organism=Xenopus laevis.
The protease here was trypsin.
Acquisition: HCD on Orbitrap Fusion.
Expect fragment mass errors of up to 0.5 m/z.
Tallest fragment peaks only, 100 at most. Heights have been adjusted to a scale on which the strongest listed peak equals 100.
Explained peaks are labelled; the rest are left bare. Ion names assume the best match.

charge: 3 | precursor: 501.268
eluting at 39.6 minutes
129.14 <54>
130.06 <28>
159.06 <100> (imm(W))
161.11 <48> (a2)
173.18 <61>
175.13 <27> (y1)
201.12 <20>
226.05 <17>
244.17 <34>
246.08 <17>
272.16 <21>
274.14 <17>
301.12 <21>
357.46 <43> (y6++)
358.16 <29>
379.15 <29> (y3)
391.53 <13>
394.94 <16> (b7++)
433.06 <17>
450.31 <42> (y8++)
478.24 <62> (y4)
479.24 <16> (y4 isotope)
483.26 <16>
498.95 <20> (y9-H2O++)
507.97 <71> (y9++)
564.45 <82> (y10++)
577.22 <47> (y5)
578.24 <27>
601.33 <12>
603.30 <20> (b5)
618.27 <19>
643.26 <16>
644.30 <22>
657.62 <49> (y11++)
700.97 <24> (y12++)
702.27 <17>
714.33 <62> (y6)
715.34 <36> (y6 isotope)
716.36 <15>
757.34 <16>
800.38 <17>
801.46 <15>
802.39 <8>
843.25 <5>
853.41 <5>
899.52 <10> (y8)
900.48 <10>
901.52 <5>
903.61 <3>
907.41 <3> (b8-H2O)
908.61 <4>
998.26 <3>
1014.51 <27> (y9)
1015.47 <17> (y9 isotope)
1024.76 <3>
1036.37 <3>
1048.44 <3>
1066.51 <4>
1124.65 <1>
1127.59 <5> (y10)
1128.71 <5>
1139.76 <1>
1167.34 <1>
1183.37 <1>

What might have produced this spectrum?
TSWLDGKHVVFGR
Probability correct: 0.99

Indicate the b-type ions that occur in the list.
b5 and b7.

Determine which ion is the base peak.
Ion imm(W) is the peak at m/z 159.06: the immonium ion of tryptophan.

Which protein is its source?
Peptidyl-prolyl cis-trans isomerase (ppia.S, Q8AVP8), residues 119 to 131; the same sequence is also encoded elsewhere (other genes: 1).

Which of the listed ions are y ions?
y1, y3, y4, y5, y6, y8, y9, y10, y11 and y12.